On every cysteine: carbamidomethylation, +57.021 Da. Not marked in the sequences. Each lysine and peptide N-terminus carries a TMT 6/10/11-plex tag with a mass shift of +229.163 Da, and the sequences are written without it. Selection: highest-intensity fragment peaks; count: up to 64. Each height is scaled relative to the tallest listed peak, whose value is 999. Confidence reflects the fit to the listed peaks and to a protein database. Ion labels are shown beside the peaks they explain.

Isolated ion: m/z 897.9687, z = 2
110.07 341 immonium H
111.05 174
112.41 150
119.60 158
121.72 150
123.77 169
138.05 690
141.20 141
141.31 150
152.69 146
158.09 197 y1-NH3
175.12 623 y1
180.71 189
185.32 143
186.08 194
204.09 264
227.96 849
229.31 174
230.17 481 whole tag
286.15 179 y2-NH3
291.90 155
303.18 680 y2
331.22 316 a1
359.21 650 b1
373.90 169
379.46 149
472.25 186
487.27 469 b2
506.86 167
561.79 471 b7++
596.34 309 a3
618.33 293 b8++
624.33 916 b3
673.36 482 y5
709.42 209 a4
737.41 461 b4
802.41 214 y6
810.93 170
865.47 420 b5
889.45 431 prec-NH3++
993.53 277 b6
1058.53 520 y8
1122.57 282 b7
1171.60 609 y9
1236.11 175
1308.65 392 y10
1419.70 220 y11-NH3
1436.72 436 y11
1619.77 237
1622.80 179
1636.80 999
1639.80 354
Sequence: EQHLQQELQEQR (99%)
Chemical formula: C72[13C]4H124N23[15N]O26; Theoretical neutral mass: 1793.9223 Da; Precursor mass error: +0.3 ppm; Bonds covered: 10 of 11; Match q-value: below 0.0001; Protein match: Aluminum tubes, isoform G (alt, Q960Y8); Organism: Drosophila melanogaster; Measured neutral mass: 1793.923 Da; Residues the ladder does not order: Q9-E10

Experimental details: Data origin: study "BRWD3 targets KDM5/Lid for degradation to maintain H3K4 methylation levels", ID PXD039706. Organism: Drosophila melanogaster. Recorded for this sample: material: embryos; time: 18-24 h after egg laying; extract: anti-HA immunoprecipitation; mixed conditions: BRWD3-HA IP and Oregon-R control IP, 3 replicates each. Proteins were proteolysed with trypsin. Data were collected with HCD fragmentation on Orbitrap Fusion.